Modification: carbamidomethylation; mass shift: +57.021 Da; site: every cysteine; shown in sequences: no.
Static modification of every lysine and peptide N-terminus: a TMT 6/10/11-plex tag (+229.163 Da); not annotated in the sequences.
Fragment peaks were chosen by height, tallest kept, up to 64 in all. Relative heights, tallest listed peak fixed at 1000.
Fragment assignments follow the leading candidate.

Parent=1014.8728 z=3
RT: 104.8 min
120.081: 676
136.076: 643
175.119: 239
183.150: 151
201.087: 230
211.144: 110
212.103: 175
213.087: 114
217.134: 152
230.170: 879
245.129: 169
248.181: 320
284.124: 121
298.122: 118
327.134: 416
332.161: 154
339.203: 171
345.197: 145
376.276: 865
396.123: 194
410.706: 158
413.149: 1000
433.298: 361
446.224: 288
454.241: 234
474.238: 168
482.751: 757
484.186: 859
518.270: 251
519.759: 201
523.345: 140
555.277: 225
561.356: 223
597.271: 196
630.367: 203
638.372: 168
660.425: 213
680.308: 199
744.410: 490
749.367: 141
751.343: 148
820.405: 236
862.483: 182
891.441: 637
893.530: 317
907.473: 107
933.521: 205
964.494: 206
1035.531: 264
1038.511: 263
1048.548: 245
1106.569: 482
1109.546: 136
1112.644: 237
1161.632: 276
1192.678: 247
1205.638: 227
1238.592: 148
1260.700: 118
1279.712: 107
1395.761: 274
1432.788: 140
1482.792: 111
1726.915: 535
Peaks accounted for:
376.276 y(1)
523.345 y(2)
893.530 y(6)
1192.678 y(9)
1279.712 y(10)
749.367 b(4)
820.405 b(5)
891.441 b(6)
1038.511 b(7)
1109.546 b(8)
1238.592 b(9)
120.081 imm(F)
230.170 whole tag
Match: QDFEAAFAEVDVLVSPTTPTTAFK 85%
Precursor error: -1.2 ppm
Share of listed intensity explained: 26%
Bonds covered: 11 of 23
Precursor neutral mass: 3041.597 Da

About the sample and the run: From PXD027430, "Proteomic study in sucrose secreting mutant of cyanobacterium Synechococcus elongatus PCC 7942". This sample is of Synechococcus elongatus PCC 7942 = FACHB-805 origin. Sample conditions: strain: PCC 7942. Digested with trypsin. The mass spectrometer was Q Exactive HF.